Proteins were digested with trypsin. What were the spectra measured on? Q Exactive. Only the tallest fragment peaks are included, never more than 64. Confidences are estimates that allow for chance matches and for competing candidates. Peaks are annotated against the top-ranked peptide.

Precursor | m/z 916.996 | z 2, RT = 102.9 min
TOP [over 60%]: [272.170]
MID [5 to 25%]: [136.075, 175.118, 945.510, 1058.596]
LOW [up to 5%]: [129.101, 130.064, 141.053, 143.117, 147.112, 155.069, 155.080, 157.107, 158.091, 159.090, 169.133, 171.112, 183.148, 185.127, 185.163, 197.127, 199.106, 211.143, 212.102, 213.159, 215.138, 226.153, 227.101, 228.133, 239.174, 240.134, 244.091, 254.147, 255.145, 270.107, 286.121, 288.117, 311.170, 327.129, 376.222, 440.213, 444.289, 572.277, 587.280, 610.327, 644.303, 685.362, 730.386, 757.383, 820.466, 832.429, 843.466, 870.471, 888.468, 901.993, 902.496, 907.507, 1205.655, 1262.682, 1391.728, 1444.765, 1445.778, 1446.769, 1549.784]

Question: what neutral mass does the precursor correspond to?
It is 1831.977 Da, since (m/z − 1.00728) × 2 gives that value.

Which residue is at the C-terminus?
Arginine, written R.

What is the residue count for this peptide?
Its length is 18 residues.

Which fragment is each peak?
272.170 = y2; 175.118 = y1; 945.510 = y9; 1058.596 = y10; 1262.682 = y12; 832.429 = y8; 171.112 = b2; 572.277 = y6; 685.362 = y7; 255.145 = y2-NH3; 143.117 = a2; 1549.784 = y15; 1391.728 = y13; 228.133 = int GLG; 757.383 = b8-H2O; 288.117 = int GTE; 158.091 = y1-NH3; 1205.655 = y11; 870.471 = b9-H2O; 270.107 = int GTE-H2O; 157.107 = y1-H2O; 244.091 = int GAD

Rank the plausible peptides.
1) IGLGTEGFILFLGGADPR - 99%

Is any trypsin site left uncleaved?
There are none.

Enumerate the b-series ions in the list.
b2.